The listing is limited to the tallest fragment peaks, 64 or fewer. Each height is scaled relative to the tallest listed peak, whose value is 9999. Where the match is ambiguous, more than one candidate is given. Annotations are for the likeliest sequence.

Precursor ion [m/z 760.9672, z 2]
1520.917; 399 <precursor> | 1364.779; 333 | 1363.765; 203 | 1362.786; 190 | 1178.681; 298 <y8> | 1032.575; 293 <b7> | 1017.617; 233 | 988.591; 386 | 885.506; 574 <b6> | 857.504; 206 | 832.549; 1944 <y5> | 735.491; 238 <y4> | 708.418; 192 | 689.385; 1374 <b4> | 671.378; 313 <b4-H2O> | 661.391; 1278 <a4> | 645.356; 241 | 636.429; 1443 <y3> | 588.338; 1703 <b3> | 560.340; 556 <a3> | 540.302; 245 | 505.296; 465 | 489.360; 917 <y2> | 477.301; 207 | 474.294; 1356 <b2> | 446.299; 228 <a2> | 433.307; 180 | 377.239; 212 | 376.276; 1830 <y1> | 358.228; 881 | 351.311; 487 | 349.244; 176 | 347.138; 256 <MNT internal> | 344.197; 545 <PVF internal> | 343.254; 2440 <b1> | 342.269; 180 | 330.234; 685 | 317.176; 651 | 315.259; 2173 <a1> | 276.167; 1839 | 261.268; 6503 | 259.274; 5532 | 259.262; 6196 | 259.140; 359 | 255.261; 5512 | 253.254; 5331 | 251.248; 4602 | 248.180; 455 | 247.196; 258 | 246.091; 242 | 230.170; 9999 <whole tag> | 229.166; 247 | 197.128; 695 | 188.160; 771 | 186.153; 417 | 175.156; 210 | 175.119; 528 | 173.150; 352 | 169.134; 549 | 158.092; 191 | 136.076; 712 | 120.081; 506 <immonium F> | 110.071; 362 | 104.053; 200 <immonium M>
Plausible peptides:
1. (tmt)-IMNTPVFLK(tmt), 99%
PTMs: a TMT 6/10/11-plex tag on the N-terminus and a TMT 6/10/11-plex tag on K9 | Monoisotopic mass: 1519.9202 Da | Precursor error: -0.2 ppm | Matched intensity: 39% | Protein: NADPH2:quinone reductase (MGAL_10B038593, A0A8B6F1K9) | Residues: 290-298 | Protein's organism: Mytilus galloprovincialis | Measured neutral mass: 1519.920 Da | Stretches of unproven order: none

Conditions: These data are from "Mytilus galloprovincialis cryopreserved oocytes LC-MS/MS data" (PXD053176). The sample material stems from Mytilus galloprovincialis. Protein digestion was performed with trypsin. Acquired on LTQ Orbitrap Elite.